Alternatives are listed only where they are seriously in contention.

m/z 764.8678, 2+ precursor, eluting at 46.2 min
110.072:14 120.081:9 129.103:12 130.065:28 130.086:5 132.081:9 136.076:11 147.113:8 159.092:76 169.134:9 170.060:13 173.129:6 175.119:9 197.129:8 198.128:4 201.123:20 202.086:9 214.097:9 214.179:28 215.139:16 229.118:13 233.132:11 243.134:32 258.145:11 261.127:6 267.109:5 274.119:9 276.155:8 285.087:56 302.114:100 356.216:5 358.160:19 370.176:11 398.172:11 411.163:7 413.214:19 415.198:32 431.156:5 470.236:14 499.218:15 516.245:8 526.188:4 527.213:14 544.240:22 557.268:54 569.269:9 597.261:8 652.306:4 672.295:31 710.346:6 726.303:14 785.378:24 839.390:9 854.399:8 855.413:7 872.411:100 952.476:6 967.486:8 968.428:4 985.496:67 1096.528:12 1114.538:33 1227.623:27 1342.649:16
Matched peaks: y1 147.113, y2 276.155, y3 413.214, y4 470.236, y5 557.268, y6 672.295, y7 785.378, y8 872.411, y9 985.496, y10 1114.538, y11 1227.623, y12 1342.649, b2 302.114, b3 415.198, b4 544.240, y1-H2O 129.103, y1-NH3 130.086, y2-H2O 258.145, y8-H2O 854.399, y9-H2O 967.486, y10-H2O 1096.528, a2 274.119, a4 516.245, internal-IS-CO 173.129, internal-IS 201.123, internal-LE-CO 215.139, internal-DL 229.118, internal-LE 243.134, internal-HE 267.109, internal-LEI 356.216, internal-DLE 358.160, internal-SGHE 411.163, imm. H 110.072, imm. W 159.092
Suggested sequence: WDLEISLDSGHEK - very high
Modifications: none | Molecular formula: C67H101N17O24 | Theoretical neutral mass: 1527.7205 Da | Matched intensity: 71% | Protein's organism: Homo sapiens | Precursor neutral mass: 1527.721 Da | Residues the ladder does not order: none

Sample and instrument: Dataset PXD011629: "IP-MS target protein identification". Monoclonal antibodies were used to immunoprecipitate their target proteins from cell culture extracts, maize or zebrafish tissue lysates. The specific bands, identified by comparison with a negative antibody control on SDS-PAGE and Western blot, were excised and analysed by LC-MS/MS to identify the antigen. Conditions of this sample: material: SDS-PAGE gel band of immunoprecipitate; treatment: immunoprecipitation with monoclonal antibody; extract: antibody pull-down, in-gel digest. For digestion, trypsin was used. Fragmentation type: HCD.